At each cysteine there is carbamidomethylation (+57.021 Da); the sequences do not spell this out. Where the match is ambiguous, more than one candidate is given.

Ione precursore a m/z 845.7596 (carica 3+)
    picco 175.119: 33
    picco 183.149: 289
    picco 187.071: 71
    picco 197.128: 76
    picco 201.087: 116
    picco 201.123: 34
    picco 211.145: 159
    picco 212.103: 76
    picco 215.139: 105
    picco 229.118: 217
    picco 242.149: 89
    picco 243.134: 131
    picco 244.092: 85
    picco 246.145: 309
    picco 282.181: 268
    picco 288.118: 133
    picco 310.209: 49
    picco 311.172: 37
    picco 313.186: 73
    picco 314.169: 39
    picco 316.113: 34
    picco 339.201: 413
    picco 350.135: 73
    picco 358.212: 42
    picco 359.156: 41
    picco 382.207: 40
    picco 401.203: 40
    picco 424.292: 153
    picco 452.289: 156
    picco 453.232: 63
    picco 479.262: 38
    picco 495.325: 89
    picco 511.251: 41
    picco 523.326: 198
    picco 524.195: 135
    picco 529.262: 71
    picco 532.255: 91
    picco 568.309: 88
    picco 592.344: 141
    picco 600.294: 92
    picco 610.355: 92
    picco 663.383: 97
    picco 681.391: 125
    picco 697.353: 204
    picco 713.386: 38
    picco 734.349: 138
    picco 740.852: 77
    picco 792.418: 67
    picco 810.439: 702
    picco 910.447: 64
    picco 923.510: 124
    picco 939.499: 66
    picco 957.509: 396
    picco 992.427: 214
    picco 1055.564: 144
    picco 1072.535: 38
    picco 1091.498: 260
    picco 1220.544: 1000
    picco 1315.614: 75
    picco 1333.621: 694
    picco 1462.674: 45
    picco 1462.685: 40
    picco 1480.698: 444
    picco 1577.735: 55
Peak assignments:
246.15,y2+ +LN
1055.56,y11+
524.20,b5+
992.43,b9+
1091.50,b10+ +V
1220.54,b11+ +E
1333.62,b12+ +L
1480.70,b13+ +F
740.85,b13++
1577.74,b14+ +P
229.12,y2-NH3+
244.09,b3-H2O+
1315.61,b12-H2O+
1462.69,b13-H2O+
1072.54,b21-NH3++
242.15,int(IAG)
282.18,int(PIA)
288.12,int(SAE)
313.19,int(AGLA)
314.17,int(AEL)
339.20,int(PIAG)
350.14,int(SFD)
358.21,int(LFP)
359.16,int(ASAE)
401.20,int(SAEL)
452.29,int(PIAGL)
523.33,int(PIAGLA)
568.31,int(PNKEV)
697.35,int(PNKEVE)
Putative peptide: SSSFDPNKEVELFPIAGLASAELN
Probability correct: 0.90
Competing matches: none found
Molecular formula: C113H175N27O39; Mass error: +1.2 ppm; Backbone bonds with an ion: 8 of 23; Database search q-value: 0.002; Order taken from the database: S1-D5, P6-E9, I15-E22, L23-N24

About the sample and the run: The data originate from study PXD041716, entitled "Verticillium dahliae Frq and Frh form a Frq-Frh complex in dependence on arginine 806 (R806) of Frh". Species sampled: Verticillium dahliae JR2. Sample details: strain: JR2; material: mycelium; medium: simulated xylem medium; time: 2 days; extract: GFP pull-down eluate. The proteins underwent trypsin digestion. The instrument was Q Exactive HF. Fragments with a clear isotope pattern were recalculated as singly charged ions.